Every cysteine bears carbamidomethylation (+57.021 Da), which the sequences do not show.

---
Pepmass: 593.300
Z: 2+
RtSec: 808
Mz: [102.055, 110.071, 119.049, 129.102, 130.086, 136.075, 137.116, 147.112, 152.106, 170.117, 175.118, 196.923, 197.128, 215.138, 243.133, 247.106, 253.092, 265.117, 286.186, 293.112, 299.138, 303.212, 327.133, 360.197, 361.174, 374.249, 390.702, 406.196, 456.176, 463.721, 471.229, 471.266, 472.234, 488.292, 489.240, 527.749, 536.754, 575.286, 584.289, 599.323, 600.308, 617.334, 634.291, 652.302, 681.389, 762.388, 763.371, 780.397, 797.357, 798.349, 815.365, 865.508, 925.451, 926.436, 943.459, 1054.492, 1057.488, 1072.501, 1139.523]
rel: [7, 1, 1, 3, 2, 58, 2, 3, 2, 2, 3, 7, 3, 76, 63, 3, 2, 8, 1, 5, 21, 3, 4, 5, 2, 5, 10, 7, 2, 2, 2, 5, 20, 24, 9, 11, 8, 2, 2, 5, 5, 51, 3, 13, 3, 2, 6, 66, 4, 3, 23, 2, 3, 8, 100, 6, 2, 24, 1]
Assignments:
| m/z | ion |
|---|---|
| 147.112 | y1 +K |
| 303.212 | y2 +R |
| 374.249 | y3 +A |
| 488.292 | y4 +N |
| 617.334 | y5 +E |
| 780.397 | y6 +Y |
| 390.702 | y6^2 |
| 943.459 | y7 +Y |
| 472.234 | y7^2 |
| 1072.501 | y8 +E |
| 536.754 | y8^2 |
| 243.133 | b2 +LE |
| 406.196 | b3 +Y |
| 129.102 | y1-H2O |
| 130.086 | y1-NH3 |
| 286.186 | y2-NH3 |
| 471.266 | y4-NH3 |
| 599.323 | y5-H2O |
| 600.308 | y5-NH3 |
| 762.388 | y6-H2O |
| 763.371 | y6-NH3 |
| 925.451 | y7-H2O |
| 926.436 | y7-NH3 |
| 463.721 | y7-NH3^2 |
| 1054.492 | y8-H2O |
| 527.749 | y8-H2O^2 |
| 215.138 | a2 |
| 584.289 | parent-H2O^2 |
| 265.117 | internal-EY-CO |
| 293.112 | internal-EY |
| 299.138 | internal-YY-CO |
| 327.133 | internal-YY |
| 456.176 | internal-EYY |
| 471.229 | internal-ENAR |
| 102.055 | E immonium |
| 136.075 | Y immonium |
Interpretation: LEYYENARK (probable)
Mods: none; Explained intensity: 87%; Cleavages seen: 8 of 8; From protein: Insulin receptor substrate 4 (IRS4, O14654); Observed mass: 1184.585 Da; Order not shown by the fragments: none

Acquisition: Organism: Homo sapiens. Proteolysis was carried out with trypsin. The technique used to fragment the peptides was HCD.